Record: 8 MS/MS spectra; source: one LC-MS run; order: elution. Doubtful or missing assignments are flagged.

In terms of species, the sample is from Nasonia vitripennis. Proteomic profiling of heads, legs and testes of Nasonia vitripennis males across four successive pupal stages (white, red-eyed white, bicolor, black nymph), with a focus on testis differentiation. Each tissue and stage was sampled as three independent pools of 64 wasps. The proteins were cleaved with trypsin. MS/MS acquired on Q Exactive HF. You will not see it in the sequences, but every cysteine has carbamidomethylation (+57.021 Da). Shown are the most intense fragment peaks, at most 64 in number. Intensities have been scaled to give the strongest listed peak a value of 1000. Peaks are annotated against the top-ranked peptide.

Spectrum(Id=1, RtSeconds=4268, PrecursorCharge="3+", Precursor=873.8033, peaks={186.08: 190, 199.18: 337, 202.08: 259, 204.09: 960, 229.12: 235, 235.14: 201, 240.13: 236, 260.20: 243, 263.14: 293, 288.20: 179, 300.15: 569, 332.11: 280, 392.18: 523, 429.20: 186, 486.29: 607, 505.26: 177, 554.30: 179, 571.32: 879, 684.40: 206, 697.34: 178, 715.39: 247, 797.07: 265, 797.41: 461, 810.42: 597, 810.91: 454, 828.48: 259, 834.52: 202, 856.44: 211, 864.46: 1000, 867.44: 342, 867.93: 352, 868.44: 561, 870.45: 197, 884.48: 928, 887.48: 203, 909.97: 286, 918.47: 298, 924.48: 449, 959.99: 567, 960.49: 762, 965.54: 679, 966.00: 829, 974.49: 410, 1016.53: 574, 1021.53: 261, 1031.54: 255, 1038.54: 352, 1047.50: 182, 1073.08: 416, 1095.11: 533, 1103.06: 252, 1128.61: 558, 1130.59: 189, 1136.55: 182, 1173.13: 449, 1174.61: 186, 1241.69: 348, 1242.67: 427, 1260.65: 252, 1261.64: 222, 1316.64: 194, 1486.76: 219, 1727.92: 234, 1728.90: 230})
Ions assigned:
- y6+, 810.42
- y7+ +G, 867.44
- y9++ +AA, 505.26
- y16++, 867.93
- y17++ +L, 924.48
- y18++ +A, 959.99
- y19++ +L, 1016.53
- y20++ +L, 1073.08
- y22++ +SI, 1173.13
- y16++ M+1, 868.44
- y18++ M+1, 960.49
First choice: LCSILLALDAQSPNIAAGVHENRR as its M+1 isotope
Posterior probability: 90%

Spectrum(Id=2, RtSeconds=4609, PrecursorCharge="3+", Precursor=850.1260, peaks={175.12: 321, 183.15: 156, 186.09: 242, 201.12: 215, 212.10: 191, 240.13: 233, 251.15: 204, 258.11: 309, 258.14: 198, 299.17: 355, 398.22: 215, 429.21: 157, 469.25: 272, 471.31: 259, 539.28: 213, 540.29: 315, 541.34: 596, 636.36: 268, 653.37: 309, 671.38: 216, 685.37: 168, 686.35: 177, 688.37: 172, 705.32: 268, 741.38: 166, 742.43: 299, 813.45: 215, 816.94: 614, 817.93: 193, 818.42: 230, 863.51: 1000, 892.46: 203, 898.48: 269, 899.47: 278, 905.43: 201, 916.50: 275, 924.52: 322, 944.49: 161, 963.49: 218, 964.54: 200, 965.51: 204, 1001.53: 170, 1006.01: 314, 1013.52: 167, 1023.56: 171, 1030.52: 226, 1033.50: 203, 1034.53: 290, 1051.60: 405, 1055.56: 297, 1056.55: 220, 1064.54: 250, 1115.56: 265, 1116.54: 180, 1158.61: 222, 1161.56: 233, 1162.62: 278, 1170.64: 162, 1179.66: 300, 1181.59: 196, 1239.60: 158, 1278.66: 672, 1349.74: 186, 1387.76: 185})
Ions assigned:
- y4+, 469.25
- y5+ +A, 540.29
- y6+ +I, 653.37
- y8+ +PI, 863.51
- y10+ +ST, 1051.60
- y11+ +Q, 1179.66
- y13+ +GI, 1349.74
- y16++ +PN[Deamidated]A, 816.94
- b2+ +QG, 186.09
- b3+ +L, 299.17
- b9+, 916.50
- b10+ +P, 1013.52
- y2-NH3+, 258.14
- y6-NH3+, 636.36
- y11-NH3+, 1162.62
- b4-NH3+, 429.21
- b7-H2O+, 685.37
- b7-NH3+, 686.35
- b9-H2O+, 898.48
- b9-NH3+, 899.47
- b12-H2O+, 1181.59
- b13-NH3+, 1239.60
First choice: QGLFSGIVNPN[Deamidated]AGIQSTPIIAGHQK
Posterior probability: 55%
Alternative assignments: QGLFSGIVNPNAGIQSTPIIAGHQK as its M+1 isotope (25%)

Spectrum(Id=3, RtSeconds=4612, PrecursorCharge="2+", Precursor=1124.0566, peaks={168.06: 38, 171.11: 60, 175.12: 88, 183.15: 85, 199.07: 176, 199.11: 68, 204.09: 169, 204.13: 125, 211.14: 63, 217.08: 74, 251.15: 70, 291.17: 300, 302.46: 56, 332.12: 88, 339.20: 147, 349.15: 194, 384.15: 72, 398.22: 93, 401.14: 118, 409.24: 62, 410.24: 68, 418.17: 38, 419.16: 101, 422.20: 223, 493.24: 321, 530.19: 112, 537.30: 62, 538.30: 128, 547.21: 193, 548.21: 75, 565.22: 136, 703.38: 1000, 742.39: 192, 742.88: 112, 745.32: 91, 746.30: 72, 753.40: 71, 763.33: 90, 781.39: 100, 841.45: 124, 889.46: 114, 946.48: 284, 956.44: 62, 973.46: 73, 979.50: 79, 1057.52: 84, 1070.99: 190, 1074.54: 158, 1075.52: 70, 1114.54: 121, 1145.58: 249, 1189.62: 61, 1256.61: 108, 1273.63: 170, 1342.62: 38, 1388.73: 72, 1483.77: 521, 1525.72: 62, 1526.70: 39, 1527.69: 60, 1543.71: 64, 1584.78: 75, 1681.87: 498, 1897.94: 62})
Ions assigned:
- y2+ +GK, 204.13
- y3+ +S, 291.17
- y4+ +M, 422.20
- y5+ +A, 493.24
- y7+ +PI, 703.38
- y8+ +W, 889.46
- y9+ +G, 946.48
- y10+ +Q, 1074.54
- y11+ +A, 1145.58
- y12+ +Q, 1273.63
- y14+ +PI, 1483.77
- y14++, 742.39
- y16+ +PT, 1681.87
- y16++, 841.45
- y18+ +SE, 1897.94
- b3+ +QGY, 349.15
- b5+ +SE, 565.22
- b7+ +PT, 763.33
- b9+ +PI, 973.46
- b14+, 1543.71
- y10-NH3+, 1057.52
- y12-NH3+, 1256.61
- b3-NH3+, 332.12
- b4-H2O+, 418.17
- b4-NH3+, 419.16
- b5-H2O+, 547.21
- b7-H2O+, 745.32
- b7-NH3+, 746.30
- b9-NH3+, 956.44
- b14-H2O+, 1525.72
- b14-NH3+, 1526.70
- parent-H2O++, 1114.54
- internal-PT-CO, 171.11
- internal-PI-CO, 183.15
- internal-SE-H2O, 199.07
- internal-PT, 199.11
- internal-PI, 211.14
- internal-SE, 217.08
- internal-PIQ, 339.20
- internal-PTPI, 409.24
- internal-PIQA, 410.24
- internal-PTPIQ, 537.30
- internal-PIQAQ, 538.30
First choice: QGYSEPTPIQAQGWPIAMSGK as its M+1 isotope
Posterior probability: 99%

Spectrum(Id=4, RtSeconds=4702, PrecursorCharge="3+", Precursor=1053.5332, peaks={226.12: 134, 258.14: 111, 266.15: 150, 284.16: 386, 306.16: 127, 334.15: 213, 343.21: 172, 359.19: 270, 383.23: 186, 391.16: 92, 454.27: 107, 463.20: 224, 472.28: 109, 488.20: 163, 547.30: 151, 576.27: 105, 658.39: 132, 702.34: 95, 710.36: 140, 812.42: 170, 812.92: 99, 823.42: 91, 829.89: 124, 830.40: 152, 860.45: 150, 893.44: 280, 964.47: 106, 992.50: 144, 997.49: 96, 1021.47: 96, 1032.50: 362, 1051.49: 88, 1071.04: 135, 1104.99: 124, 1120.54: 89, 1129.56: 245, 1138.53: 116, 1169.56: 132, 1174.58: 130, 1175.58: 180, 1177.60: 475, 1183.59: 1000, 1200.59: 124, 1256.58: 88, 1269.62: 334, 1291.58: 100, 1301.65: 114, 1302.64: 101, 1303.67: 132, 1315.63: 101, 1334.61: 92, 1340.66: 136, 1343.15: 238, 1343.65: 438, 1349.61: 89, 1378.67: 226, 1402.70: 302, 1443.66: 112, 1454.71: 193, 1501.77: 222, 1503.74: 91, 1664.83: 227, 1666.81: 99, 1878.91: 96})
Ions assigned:
- y8+, 893.44
- y9+ +V, 992.50
- y10+ +H, 1129.56
- y11+ +A, 1200.59
- y12+ +T, 1301.65
- y13+ +T, 1402.70
- y14+ +V, 1501.77
- y15+ +Y, 1664.83
- y18++ +DTL, 997.49
- y19++ +F, 1071.04
- y21++ +PQ, 1183.59
- y23++ +GD, 1269.62
- y24++ +F, 1343.15
- y25++ +A, 1378.67
- b5+, 472.28
- y4-H2O++, 258.14
- y21-H2O++, 1174.58
- y24-NH3++, 1334.61
- b3-H2O+, 284.16
- b4-H2O+, 383.23
- b5-H2O+, 454.27
- internal-PQ, 226.12
- internal-TSVA, 359.19
- internal-QFD, 391.16
- y24++ M+1, 1343.65
First choice: ITSVAFGDPQFDTLYVTTAHVGMTAEEKK as its M+2 isotope
Posterior probability: 99%

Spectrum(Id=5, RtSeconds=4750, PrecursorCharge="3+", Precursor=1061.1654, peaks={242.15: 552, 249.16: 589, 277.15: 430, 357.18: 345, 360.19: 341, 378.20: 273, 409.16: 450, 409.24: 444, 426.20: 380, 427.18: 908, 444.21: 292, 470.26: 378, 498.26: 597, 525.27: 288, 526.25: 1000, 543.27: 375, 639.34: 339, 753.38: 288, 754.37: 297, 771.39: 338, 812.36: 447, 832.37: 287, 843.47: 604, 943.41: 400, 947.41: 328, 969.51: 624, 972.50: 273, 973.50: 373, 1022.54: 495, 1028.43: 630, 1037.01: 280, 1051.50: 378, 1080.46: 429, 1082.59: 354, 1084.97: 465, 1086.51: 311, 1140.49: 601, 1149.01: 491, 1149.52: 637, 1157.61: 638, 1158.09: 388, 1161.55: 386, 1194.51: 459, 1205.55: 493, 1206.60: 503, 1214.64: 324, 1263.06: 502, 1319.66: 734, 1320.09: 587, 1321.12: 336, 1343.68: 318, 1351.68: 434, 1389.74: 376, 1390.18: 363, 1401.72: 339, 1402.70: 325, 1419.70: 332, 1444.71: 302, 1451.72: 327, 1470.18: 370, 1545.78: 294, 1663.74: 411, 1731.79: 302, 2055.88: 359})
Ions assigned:
- y3+ +YVK, 409.24
- y7+, 812.36
- y8+ +M, 943.41
- y9+ +H, 1080.46
- y10+ +N, 1194.51
- y15+, 1663.74
- y15++, 832.37
- y18+ +YND, 2055.88
- y18++, 1028.43
- y19++ +I, 1084.97
- y20++ +Q, 1149.01
- y21++ +I, 1205.55
- y22++ +D, 1263.06
- y26++, 1470.18
- b2+ +QL, 242.15
- b4+ +SD, 444.21
- b5+ +V, 543.27
- b7+ +ID, 771.39
- b12+, 1402.70
- y20-NH3++, 1140.49
- b4-H2O+, 426.20
- b4-NH3+, 427.18
- b5-H2O+, 525.27
- b5-NH3+, 526.25
- b6-NH3+, 639.34
- b7-H2O+, 753.38
- b7-NH3+, 754.37
- b24-H2O++, 1320.09
- internal-IY-CO, 249.16
- internal-IY, 277.15
- internal-DIQ, 357.18
- internal-IDIQ, 470.26
First choice: QLSDVIDIQIYNDGNGQLNHMCGADYVK as its M+1 isotope
Posterior probability: 99%

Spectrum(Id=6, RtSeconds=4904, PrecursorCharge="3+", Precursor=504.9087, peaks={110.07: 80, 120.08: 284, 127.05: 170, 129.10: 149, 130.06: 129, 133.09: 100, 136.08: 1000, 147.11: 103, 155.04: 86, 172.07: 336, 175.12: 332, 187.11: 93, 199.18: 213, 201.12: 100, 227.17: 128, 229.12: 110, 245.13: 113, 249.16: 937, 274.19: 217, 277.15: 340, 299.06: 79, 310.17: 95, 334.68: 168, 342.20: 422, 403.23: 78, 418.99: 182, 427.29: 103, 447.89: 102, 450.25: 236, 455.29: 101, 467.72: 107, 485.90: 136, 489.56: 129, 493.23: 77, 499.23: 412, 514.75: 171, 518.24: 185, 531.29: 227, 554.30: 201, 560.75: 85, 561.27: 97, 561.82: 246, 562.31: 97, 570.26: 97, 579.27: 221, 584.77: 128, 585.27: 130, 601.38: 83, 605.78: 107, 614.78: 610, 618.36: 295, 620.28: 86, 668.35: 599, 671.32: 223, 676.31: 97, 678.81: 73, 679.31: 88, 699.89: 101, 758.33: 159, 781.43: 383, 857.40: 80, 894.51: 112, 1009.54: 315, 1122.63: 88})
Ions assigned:
- y1+ +R, 175.12
- y4+ +GFA, 450.25
- y10++, 579.27
- y11++ +A, 614.78
- y12++ +I, 671.32
- y12+++, 447.89
- y13+++ +N, 485.90
- b2+ +GN, 172.07
- y5-H2O+, 561.27
- y6-NH3+, 676.31
- y10-H2O++, 570.26
- y11-H2O++, 605.78
- b2-NH3+, 155.04
- parent-NH3+++, 499.23
- imm. F, 120.08
First choice: GNIAEALLNEGFAR with a calcium ion in place of two protons (+37.947 Da); the site is not settled
Posterior probability: 40%

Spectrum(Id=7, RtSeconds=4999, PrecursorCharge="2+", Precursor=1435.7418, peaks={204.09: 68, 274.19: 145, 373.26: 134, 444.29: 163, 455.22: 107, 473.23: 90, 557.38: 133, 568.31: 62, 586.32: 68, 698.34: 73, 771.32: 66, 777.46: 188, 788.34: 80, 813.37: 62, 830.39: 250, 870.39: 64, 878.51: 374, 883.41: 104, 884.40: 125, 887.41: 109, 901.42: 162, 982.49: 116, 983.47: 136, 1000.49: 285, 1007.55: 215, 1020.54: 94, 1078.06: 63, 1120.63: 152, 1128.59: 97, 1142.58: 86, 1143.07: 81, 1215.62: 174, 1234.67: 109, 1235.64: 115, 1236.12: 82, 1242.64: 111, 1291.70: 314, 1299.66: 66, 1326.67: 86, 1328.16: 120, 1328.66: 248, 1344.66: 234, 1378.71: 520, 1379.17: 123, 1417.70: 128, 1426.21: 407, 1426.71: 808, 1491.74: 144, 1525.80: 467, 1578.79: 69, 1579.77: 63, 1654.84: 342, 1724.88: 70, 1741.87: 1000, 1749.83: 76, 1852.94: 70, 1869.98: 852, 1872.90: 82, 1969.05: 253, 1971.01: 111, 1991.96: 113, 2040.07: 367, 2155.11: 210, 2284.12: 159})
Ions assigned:
- y2+ +VR, 274.19
- y3+ +V, 373.26
- y4+ +A, 444.29
- y5+ +L, 557.38
- y7+ +GY, 777.46
- y8+ +T, 878.51
- y9+ +E, 1007.55
- y10+ +L, 1120.63
- y11+ +N, 1234.67
- y12+ +G, 1291.70
- y14+ +FS, 1525.80
- y15+ +E, 1654.84
- y16+ +S, 1741.87
- y17+ +K, 1869.98
- y18+ +V, 1969.05
- y19+ +A, 2040.07
- y19++, 1020.54
- y20+ +D, 2155.11
- y20++, 1078.06
- y21+ +E, 2284.12
- y21++, 1142.58
- y23++ +SI, 1242.64
- y24++ +N, 1299.66
- y25++ +G, 1328.16
- b5+, 473.23
- b6+ +I, 586.32
- b8+ +ED, 830.39
- b9+ +A, 901.42
- b10+ +V, 1000.49
- b11+ +K, 1128.59
- b12+ +S, 1215.62
- b13+ +E, 1344.66
- b14+ +F, 1491.74
- b17+ +SGN, 1749.83
- b19+ +LE, 1991.96
- y17-NH3+, 1852.94
- b5-H2O+, 455.22
- b6-H2O+, 568.31
- b7-NH3+, 698.34
- b8-NH3+, 813.37
- b9-H2O+, 883.41
- b9-NH3+, 884.40
- b10-H2O+, 982.49
- b10-NH3+, 983.47
- b13-H2O+, 1326.67
- parent-H2O++, 1426.21
- parent-NH3++, 1426.71
- y25++ M+1, 1328.66
First choice: ITGNSIEDAVKSEFSGNLETGYLAVVR as its M+1 isotope
Posterior probability: 99%

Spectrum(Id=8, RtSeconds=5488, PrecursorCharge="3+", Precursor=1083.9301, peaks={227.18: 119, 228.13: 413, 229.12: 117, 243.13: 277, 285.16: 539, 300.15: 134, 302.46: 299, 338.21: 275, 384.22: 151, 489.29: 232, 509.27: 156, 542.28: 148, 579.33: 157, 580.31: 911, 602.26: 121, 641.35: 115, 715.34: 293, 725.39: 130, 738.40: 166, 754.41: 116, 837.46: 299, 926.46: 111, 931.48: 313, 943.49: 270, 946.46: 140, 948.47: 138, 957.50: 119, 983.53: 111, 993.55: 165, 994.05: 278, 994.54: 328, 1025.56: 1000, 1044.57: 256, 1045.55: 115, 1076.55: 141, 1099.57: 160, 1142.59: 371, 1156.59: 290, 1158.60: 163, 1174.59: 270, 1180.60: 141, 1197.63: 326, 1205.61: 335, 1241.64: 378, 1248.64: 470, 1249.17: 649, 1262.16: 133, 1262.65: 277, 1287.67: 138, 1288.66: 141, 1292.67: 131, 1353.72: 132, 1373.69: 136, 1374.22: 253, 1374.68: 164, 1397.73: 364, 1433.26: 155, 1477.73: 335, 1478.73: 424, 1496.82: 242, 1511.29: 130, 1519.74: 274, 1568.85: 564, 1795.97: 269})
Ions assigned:
- y3+ +WRK, 489.29
- y8+, 946.46
- y10+ +VE, 1174.59
- y11+ +I, 1287.67
- y14+ +PAL, 1568.85
- y16+ +NL, 1795.97
- y18++ +AV, 983.53
- y22++, 1205.61
- y23++ +L, 1262.16
- b2+ +NL, 228.13
- b3+ +G, 285.16
- b4+ +V, 384.22
- b13+, 1353.72
- y10-H2O+, 1156.59
- y25-H2O++, 1374.22
- y11+ M+1, 1288.66
First choice: NLGVVEILVNCAAVNLPALIVEGGVEDWRK as its M+2 isotope
Posterior probability: 35%
Alternative assignments: NLGVVEILVN[Deamidated]CAAVNLPALIVEGGVEDWRK as its M+1 isotope (35%); NLGVVEILVNCAAVN[Deamidated]LPALIVEGGVEDWRK as its M+1 isotope (20%)